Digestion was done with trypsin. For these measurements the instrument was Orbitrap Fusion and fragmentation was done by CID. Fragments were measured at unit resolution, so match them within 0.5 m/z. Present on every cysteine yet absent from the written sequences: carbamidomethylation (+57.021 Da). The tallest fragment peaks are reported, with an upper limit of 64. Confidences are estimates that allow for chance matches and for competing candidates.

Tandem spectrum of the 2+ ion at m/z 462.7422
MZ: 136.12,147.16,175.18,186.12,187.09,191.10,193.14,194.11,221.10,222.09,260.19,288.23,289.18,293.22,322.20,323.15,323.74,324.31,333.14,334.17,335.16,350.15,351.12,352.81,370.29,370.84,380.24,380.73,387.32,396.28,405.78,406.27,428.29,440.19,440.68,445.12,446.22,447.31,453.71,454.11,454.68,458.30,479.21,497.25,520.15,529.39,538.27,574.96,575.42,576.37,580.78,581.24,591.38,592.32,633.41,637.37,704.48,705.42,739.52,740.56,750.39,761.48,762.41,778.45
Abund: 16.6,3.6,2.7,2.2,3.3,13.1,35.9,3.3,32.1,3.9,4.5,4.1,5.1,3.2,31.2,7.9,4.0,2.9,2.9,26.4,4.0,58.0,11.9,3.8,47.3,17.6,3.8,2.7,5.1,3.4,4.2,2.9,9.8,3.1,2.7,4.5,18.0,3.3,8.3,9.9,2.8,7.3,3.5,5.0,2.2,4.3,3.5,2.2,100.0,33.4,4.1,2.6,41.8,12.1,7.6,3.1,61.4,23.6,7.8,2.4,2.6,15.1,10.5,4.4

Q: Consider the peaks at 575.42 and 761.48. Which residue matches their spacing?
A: The difference is 186.06, which corresponds to tryptophan (W), residue mass 186.08.

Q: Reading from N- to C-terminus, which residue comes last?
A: Lysine, K.

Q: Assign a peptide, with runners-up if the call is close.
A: YWESVIK, probable

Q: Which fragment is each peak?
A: y1 at 147.16, y2 at 260.19, y4 at 446.22, y5 at 575.42, y6 at 761.48, b2 at 350.15, b3 at 479.21, b6 at 778.45, y4-H2O at 428.29, a2 at 322.20, precursor-H2O^2 at 454.11, b2 13C at 351.12, y4 13C at 447.31, y5 13C at 576.37

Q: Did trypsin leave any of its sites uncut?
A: No site was missed.

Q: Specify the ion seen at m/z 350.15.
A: m/z 350.15 is due to b2, that is, the first 2 residues (YW), charge 1+.